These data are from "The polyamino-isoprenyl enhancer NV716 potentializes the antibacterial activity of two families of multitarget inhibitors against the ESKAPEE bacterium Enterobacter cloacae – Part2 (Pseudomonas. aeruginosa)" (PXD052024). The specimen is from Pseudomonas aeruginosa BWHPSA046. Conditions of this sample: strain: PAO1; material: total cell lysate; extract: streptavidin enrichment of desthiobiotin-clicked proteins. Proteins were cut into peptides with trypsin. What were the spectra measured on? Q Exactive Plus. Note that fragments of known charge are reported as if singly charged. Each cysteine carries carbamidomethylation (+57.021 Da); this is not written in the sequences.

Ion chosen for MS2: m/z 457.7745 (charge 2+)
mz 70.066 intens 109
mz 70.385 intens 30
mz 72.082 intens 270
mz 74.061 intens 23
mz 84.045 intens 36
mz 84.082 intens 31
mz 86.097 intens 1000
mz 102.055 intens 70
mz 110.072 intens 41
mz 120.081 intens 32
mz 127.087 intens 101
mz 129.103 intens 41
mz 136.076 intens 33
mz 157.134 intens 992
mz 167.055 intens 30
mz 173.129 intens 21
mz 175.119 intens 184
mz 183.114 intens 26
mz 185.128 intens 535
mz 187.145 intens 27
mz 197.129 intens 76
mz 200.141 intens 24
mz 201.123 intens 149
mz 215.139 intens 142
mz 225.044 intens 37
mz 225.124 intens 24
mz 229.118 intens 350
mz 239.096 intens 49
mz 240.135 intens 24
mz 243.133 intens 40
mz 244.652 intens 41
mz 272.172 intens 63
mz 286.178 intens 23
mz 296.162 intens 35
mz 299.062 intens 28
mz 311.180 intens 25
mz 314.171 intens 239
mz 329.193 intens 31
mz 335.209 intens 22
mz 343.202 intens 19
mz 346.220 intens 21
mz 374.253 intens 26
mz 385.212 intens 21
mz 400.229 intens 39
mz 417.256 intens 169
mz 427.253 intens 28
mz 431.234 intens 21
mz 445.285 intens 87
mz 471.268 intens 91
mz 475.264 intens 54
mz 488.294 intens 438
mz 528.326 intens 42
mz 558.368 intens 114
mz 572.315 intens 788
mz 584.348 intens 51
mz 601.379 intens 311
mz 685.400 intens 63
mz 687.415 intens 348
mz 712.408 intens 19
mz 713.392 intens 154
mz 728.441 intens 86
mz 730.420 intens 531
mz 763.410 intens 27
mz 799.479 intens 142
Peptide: AIEIAAK(+43.01)R 0.90
Modifications: carbamylation on K7 | Elemental formula: C39H71N13O12 | Theoretical neutral mass: 913.5345 Da | Mass error: -0.1 ppm | Explained intensity: 60% | Bonds covered: 6 of 7 | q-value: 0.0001 | Observed mass: 913.534 Da | Stretches of unproven order: A1-I2
Marked peaks:
* 175.12 = y1
* 346.22 = y2
* 417.26 = y3
* 488.29 = y4
* 244.65 = y4^2+
* 601.38 = y5
* 730.42 = y6
* 185.13 = b2
* 314.17 = b3
* 427.25 = b4
* 329.19 = y2-NH3
* 400.23 = y3-NH3
* 471.27 = y4-NH3
* 584.35 = y5-NH3
* 712.41 = y6-H2O
* 713.39 = y6-NH3
* 296.16 = b3-H2O
* 157.13 = a2
* 286.18 = a3
* 215.14 = int. IE-CO
* 225.12 = int. IE-H2O
* 243.13 = int. IE
* 84.05 = imm E-H2O
* 86.10 = imm L/I
* 102.06 = imm E